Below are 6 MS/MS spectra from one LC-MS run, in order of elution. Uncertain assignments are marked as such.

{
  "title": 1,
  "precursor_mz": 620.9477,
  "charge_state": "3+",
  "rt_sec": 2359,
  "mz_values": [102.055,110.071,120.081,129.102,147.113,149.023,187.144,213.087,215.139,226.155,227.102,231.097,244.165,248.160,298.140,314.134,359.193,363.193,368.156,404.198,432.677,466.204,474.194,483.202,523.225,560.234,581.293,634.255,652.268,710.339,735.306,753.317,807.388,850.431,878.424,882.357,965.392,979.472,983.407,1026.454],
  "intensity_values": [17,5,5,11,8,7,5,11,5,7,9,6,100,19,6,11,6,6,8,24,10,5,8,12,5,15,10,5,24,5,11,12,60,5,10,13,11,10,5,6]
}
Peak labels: imm E 102.055; imm H 110.071; imm F 120.081; y1-H2O 129.102; y1 147.113; internal ET-H2O 213.087; internal PE 227.102; internal ET 231.097; y2 248.160; internal APE 298.140; b8-H2O(2+) 368.156; y7(2+) 404.198; b9-H2O(2+) 432.677; b5 466.204; b10-H2O(2+) 483.202; b6 523.225; internal PEAFD 560.234; y5 581.293; b7-H2O 634.255; b7 652.268; y6 710.339; b8-H2O 735.306; b8 753.317; y7 807.388; y8 878.424; b9 882.357; b10-H2O 965.392; y9 979.472; b10 983.407
Leading candidate: HSGPSGETETAPEAFDTK
Assignment confidence: near certain
Other contenders: none in contention
Precursor error: +2.1 ppm
Share of listed intensity explained: 68%
Bonds covered: 11 of 17
Precursor neutral mass: 1859.821 Da

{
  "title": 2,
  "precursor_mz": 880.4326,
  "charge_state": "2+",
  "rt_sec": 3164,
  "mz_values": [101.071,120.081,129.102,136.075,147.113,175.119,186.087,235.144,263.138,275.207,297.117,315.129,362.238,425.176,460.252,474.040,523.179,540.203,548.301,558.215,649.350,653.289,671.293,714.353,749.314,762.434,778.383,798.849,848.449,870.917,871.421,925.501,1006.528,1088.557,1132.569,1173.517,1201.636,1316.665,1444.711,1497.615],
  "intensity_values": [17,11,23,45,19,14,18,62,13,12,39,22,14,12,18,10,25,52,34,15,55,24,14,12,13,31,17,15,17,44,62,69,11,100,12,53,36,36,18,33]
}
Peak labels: imm Q 101.071; y1-H2O 129.102; imm Y 136.075; y1 147.113; internal GQ 186.087; y2 275.207; b3-H2O 297.117; b3 315.129; y3 362.238; b4-H2O 425.176; b5-H2O 540.203; y5 548.301; b5 558.215; y6 649.350; b6-H2O 653.289; b6 671.293; y12-NH3(2+) 714.353; y7 762.434; y13-NH3(2+) 778.383; parent-H2O(2+) 870.917; parent-NH3(2+) 871.421; y8 925.501; y9 1088.557; y10 1201.636; y11 1316.665; y12 1444.711
Leading candidate: EGQQDIYYITGESKK isolated at M+1
Assignment confidence: near certain
Other contenders: none in contention
Share of listed intensity explained: 73%
Bonds covered: 11 of 14
Precursor neutral mass: 1758.851 Da (M+1 peak)

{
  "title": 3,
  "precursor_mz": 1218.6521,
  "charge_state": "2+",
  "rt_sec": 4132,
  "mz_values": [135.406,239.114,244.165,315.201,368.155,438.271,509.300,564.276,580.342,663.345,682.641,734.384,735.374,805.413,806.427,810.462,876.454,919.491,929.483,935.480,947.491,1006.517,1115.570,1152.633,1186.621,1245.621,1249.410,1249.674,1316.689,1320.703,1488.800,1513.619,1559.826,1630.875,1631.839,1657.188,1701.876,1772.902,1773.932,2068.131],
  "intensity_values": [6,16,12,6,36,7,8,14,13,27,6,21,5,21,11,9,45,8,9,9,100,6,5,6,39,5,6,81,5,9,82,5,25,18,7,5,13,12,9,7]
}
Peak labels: b2 239.114; y2 244.165; y3 315.201; b3 368.155; internal PVVAA 438.271; b5 564.276; b6 663.345; b7 734.384; b8 805.413; y8 810.462; b9 876.454; a10 919.491; b10-H2O 929.483; b10 947.491; b12 1115.570; y12 1152.633; b13 1186.621; y13 1249.674; y14 1320.703; y16 1488.800; y17 1559.826; y18 1630.875; y23 2068.131
Leading candidate: THEPVVAAAAPAAPPASSPVAVEAPK isolated at M+1
Assignment confidence: near certain
Other contenders: none in contention
Share of listed intensity explained: 82%
Bonds covered: 14 of 25
Precursor neutral mass: 2435.290 Da (M+1 peak)

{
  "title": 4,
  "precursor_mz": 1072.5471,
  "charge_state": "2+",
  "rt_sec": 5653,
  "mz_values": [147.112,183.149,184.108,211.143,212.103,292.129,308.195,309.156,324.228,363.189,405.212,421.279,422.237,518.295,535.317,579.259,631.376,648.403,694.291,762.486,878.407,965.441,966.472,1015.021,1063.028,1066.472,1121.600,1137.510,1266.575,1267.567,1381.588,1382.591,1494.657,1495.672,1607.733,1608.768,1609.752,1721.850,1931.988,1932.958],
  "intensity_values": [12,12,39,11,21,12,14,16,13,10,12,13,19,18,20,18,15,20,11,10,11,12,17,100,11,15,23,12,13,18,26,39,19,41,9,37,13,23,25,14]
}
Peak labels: y1 147.112; internal PI-CO 183.149; a2 184.108; internal PI 211.143; b2 212.103; b3-NH3 292.129; internal PPI 308.195; b3 309.156; internal PIL 324.228; y3 363.189; b4-NH3 405.212; internal PPIL 421.279; b4 422.237; b5-NH3 518.295; b5 535.317; y5 579.259; b6-NH3 631.376; b6 648.403; y6 694.291; y8 878.407; y9 965.441; parent-NH3(2+) 1063.028; y10 1066.472; y11 1137.510; y12 1266.575; y13 1381.588; y13 isotope 1382.591; y14 1494.657; y14 isotope 1495.672; y15 1607.733
Leading candidate: NPPILLLDEATSALDSESEK isolated at M+2
Assignment confidence: near certain
Other contenders: none in contention
Share of listed intensity explained: 65%
Bonds covered: 15 of 19
Precursor neutral mass: 2143.080 Da (M+2 peak)

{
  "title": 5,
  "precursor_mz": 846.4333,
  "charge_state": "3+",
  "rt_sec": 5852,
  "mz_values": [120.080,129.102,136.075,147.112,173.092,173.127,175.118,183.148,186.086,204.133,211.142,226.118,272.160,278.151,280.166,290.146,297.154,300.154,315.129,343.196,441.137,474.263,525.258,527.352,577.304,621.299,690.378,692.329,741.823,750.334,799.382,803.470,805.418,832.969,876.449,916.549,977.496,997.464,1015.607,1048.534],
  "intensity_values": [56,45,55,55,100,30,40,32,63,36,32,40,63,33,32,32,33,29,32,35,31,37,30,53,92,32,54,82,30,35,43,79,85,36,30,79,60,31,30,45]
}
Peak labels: y1-H2O 129.102; y1 147.112; b2 173.092; b3 272.160; y2 278.151; internal IGE 300.154; internal AQD 315.129; b4 343.196; y5 577.304; y6 690.378; y7 803.470; y8 916.549; y9 1015.607
Leading candidate: TAVAQDDISGDGTTSTVLLIGELMK isolated at M+2
Assignment confidence: very likely
Other contenders: none in contention
Share of listed intensity explained: 39%
Bonds covered: 10 of 24
Precursor neutral mass: 2536.278 Da (M+2 peak)

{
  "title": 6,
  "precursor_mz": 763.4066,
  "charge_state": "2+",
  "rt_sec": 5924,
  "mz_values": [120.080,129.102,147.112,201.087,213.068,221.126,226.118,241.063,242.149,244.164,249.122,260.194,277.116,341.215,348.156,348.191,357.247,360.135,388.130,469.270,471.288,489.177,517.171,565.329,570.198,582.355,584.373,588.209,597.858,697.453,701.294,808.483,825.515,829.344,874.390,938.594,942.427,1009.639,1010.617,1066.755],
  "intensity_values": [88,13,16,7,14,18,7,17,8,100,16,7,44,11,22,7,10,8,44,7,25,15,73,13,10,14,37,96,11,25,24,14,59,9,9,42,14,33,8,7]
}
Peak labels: imm F 120.080; y1-H2O 129.102; y1 147.112; internal EA 201.087; a2 213.068; b2 241.063; internal IQ 242.149; y2 244.164; internal FE-CO 249.122; internal FE 277.116; internal IIN 341.215; internal FEA 348.156; y3 357.247; a3 360.135; b3 388.130; internal QIIN 469.270; y4 471.288; a4 489.177; b4 517.171; b5-H2O 570.198; y5 584.373; b5 588.209; y6 697.453; b6 701.294; y7-NH3 808.483; y7 825.515; b7 829.344; y8 938.594; b8 942.427; y9 1009.639
Leading candidate: C[+39.9949]PFEAIQIINLPK
Assignment confidence: likely
Other contenders: none in contention
Precursor neutral mass: 1524.799 Da

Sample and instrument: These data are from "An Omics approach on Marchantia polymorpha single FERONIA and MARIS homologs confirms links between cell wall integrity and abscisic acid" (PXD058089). The sample comes from Marchantia polymorpha. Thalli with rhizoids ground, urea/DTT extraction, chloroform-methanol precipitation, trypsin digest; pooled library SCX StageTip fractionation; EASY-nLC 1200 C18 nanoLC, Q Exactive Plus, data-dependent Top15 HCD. Conditions of this sample: run type: fraction series; material: thallus with rhizoids; pooled conditions: Tak-1, Tak-2, Mpfer-1, Mpmri-1; extract: strong cation exchange fractionation; fraction: SCX fraction 5. The peptides result from digestion with trypsin. Spectra were recorded on Q Exactive Plus using HCD fragmentation.